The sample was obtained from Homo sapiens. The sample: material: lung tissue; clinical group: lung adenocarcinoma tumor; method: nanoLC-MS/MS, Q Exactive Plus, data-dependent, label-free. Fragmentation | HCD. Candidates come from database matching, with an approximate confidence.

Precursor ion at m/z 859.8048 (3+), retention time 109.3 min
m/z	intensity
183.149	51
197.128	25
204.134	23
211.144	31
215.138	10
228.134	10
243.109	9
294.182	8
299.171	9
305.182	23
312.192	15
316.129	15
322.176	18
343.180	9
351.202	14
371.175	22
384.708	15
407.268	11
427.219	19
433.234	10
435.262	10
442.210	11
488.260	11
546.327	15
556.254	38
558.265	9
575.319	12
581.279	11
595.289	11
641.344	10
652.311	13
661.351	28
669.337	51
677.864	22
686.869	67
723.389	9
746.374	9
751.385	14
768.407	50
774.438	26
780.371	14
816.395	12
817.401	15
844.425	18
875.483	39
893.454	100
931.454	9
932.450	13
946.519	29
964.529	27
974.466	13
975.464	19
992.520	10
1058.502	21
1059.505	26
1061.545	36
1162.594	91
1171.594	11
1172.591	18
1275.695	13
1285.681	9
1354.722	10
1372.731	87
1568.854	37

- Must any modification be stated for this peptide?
  Yes, the peptide has carbamidomethylation on C5 and deamidation on N15.

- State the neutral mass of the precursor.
  First m/z − 1.00728, then × 3: 2576.393 Da.

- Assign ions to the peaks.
  183.149 is internal IP-CO | 197.128 is internal VP | 204.134 is y2 | 211.144 is internal IP | 215.138 is internal IT | 228.134 is internal NL | 294.182 is internal PVP | 299.171 is internal ANL | 305.182 is y3 | 312.192 is internal PIT | 322.176 is b3-NH3 | 371.175 is internal PLC[Carbamidomethyl] | 407.268 is internal PVPI | 427.219 is internal PITN[Deamidated] | 435.262 is b4-NH3 | 442.210 is internal PLC[Carbamidomethyl]A | 546.327 is y5 | 556.254 is internal PLC[Carbamidomethyl]AN | 595.289 is b5-NH3 | 661.351 is y6 | 669.337 is internal PLC[Carbamidomethyl]ANL | 677.864 is y13-H2O 2+ | 686.869 is y13 2+ | 774.438 is y7 | 780.371 is b7-NH3 | 875.483 is y8 | 893.454 is b8-NH3 | 946.519 is y9 | 992.520 is b9-NH3 | 1061.545 is y10 | 1162.594 is y11 | 1354.722 is y13-H2O | 1372.731 is y13 | 1568.854 is y15

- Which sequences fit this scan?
  QIPLC[Carbamidomethyl]ANLVPVPITN[Deamidated]ATLDQITGK
Probability: 99%

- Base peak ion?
  At m/z 893.454: b8-NH3, corresponding to the first 8 residues (QIPLCANL), charge 1+ after loss of ammonia.

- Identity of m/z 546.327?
  m/z 546.327 is labelled y5, which refers to the last 5 residues (QITGK), charge 1+.

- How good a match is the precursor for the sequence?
  We calculate m/z 859.8034, so the error is +1.6 ppm.